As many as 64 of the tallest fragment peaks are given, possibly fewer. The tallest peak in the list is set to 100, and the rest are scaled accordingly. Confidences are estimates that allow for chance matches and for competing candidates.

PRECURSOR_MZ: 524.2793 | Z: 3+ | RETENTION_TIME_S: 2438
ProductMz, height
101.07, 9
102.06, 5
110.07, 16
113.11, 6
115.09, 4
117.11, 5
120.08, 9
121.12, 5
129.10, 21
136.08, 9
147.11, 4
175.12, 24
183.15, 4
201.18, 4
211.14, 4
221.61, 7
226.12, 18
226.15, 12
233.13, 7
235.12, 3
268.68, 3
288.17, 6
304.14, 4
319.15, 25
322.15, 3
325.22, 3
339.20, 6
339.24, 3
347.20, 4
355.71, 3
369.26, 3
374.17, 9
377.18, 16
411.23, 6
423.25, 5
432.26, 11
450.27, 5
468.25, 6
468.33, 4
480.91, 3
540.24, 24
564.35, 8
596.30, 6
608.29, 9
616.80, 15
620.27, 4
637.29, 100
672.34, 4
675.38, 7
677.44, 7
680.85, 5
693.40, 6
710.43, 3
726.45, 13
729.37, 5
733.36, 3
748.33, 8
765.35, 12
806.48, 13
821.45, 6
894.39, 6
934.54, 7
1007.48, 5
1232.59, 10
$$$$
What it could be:
#1 LPKPQLEQPYSDR [very strong]
Formula: C70H111N19O22
Calculated mass: 1569.8151 Da
Error: +0.6 ppm
Share of listed intensity explained: 67%
Backbone bonds with an ion: 10 of 12
Order taken from the database: P4-Q5, S11-D12
Peak assignments: 101.07 [Q immonium], 102.06 [E immonium], 136.08 [Y immonium], 175.12 [y1], 183.15 [a2], 211.14 [b2], 226.12 [internal-PQ], 226.15 [internal-PK], 319.15 [y5 2+], 339.20 [internal-PQL], 339.24 [b3], 374.17 [y6-H2O 2+], 377.18 [y3], 468.25 [internal-PQLE], 540.24 [y4], 564.35 [b5], 608.29 [y10-NH3 2+], 616.80 [y10 2+], 620.27 [y5-NH3], 637.29 [y5], 672.34 [y11-NH3 2+], 677.44 [b6], 680.85 [y11 2+], 693.40 [internal-PKPQLE], 729.37 [y12 2+], 748.33 [y6-NH3], 765.35 [y6], 806.48 [b7], 894.39 [y7], 934.54 [b8], 1007.48 [y8], 1232.59 [y10]

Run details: Sample origin: Homo sapiens. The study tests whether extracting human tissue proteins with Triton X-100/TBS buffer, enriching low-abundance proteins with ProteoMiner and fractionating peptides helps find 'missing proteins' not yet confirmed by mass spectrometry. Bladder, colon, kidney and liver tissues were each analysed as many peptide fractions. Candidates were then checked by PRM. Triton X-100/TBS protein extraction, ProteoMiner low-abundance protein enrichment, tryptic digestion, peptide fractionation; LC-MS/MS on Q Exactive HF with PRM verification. Conditions of this sample: material: kidney tissue; method: LC-MS/MS, Q Exactive HF. Digestion was done with trypsin. Fragmentation type: HCD.